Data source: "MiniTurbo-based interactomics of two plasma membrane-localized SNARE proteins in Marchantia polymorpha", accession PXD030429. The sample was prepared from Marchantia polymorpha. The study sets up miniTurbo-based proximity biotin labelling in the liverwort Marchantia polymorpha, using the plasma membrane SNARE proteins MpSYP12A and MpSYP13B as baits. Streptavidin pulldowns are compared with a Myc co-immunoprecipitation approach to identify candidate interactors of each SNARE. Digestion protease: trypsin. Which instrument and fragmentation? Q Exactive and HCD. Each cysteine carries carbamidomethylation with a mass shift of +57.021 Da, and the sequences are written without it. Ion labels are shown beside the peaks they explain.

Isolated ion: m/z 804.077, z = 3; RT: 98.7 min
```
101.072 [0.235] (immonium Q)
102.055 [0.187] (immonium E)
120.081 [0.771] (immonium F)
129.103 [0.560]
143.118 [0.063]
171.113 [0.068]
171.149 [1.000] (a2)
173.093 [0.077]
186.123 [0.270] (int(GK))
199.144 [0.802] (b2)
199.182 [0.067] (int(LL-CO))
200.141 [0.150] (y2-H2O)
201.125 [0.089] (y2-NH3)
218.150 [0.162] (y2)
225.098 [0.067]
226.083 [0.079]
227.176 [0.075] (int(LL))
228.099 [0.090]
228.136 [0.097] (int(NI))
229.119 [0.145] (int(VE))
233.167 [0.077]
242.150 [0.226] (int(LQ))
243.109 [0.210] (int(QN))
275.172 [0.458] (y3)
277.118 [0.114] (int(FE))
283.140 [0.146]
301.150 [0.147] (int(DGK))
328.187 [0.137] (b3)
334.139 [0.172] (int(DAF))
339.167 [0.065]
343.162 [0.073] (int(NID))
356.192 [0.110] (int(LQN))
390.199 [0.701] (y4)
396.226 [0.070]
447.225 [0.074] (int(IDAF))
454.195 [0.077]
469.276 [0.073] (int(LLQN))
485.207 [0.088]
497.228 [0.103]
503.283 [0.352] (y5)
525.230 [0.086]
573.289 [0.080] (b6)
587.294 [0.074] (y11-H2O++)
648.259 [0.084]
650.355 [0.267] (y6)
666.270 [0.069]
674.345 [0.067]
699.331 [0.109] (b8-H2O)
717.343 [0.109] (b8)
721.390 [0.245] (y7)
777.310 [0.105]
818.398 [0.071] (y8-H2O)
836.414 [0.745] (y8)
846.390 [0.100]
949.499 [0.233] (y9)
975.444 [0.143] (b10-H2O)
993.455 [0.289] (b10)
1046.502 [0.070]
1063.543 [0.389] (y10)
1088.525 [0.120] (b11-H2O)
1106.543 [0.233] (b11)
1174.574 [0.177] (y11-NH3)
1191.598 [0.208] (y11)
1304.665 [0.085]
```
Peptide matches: {"VVESGTGSFELLQNIDAFIDGKA": "almost certain, 99%"}
PTMs: none; Theoretical neutral mass: 2409.2064 Da; Bond coverage: 16 of 22; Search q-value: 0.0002; Observed mass: 2409.209 Da